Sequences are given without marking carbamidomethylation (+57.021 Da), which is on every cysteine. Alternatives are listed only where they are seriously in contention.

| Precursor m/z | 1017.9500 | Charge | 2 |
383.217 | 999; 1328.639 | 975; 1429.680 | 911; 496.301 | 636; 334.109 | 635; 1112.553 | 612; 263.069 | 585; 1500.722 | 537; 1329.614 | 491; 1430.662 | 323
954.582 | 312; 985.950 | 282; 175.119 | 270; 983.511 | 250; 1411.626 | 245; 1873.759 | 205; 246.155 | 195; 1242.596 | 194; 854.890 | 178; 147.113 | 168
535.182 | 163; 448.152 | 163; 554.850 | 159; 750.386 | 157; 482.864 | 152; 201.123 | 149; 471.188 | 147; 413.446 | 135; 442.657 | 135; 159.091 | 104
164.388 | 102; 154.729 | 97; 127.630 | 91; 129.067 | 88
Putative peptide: M(ox)DANSATSEEMNEIIHAR
Confidence in the match: very high
Mods: oxidation on M1
Molecular formula: C80H131N25O33S2
Precursor error: +3.5 ppm
Bonds covered: 12 of 17
Species: Homo sapiens
Measured neutral mass: 2033.885 Da
Residues whose order the peaks leave open: M1-D2, S8-E9, M11-I14
Annotated peaks:
ion	m/z
y3	383.217
y11	1328.639
y12	1429.680
y4	496.301
b3	334.109
y9	1112.553
b2	263.069
y13	1500.722
parent-CH4SO++	985.950
y1	175.119
y8	983.511
y2	246.155
b5	535.182
b4	448.152
b5-CH4SO	471.188

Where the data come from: Material from Homo sapiens was analysed. The sample was digested using trypsin. Fragmented using HCD.